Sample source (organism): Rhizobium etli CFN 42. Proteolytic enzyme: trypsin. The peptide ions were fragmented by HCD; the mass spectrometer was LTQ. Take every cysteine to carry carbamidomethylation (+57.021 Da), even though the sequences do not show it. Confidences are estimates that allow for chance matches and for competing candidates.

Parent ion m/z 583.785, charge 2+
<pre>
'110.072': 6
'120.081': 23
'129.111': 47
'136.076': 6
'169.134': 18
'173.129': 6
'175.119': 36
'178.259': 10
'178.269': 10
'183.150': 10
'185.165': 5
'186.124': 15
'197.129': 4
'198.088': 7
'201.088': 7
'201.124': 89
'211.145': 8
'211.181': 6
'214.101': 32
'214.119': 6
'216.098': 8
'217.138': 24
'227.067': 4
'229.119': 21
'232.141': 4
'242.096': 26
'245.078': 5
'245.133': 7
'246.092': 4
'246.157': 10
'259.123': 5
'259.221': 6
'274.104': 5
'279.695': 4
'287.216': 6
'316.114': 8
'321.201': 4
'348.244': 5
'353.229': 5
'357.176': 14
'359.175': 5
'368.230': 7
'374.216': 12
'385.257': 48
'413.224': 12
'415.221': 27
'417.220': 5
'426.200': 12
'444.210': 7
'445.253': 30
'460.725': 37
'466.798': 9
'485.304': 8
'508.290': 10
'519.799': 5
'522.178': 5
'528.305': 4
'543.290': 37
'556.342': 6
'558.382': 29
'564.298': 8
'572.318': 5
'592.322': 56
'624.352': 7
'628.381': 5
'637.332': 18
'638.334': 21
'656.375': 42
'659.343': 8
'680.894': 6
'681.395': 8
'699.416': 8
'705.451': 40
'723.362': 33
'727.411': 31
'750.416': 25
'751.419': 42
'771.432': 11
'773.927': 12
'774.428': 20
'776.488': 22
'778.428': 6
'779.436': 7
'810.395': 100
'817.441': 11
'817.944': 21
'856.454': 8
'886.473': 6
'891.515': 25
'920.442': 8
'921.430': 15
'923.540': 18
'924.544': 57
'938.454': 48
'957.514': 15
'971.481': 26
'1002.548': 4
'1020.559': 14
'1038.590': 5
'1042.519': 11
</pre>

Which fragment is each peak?
120.081 = immonium F | 175.119 = y1 | 201.124 = a2 | 229.119 = b2 | 246.157 = y2 | 357.176 = b3 | 374.216 = y3 | 426.200 = b4-H2O | 444.210 = b4 | 445.253 = y4 | 460.725 = y8-H2O++ | 592.322 = y5 | 723.362 = y6 | 810.395 = y7 | 920.442 = y8-H2O | 938.454 = y8

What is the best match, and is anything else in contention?
DIQSMFAQAR (0.99)

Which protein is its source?
Probable glycosyltransferase protein (RHE_CH00766, Q2KC56), residues 87 to 96.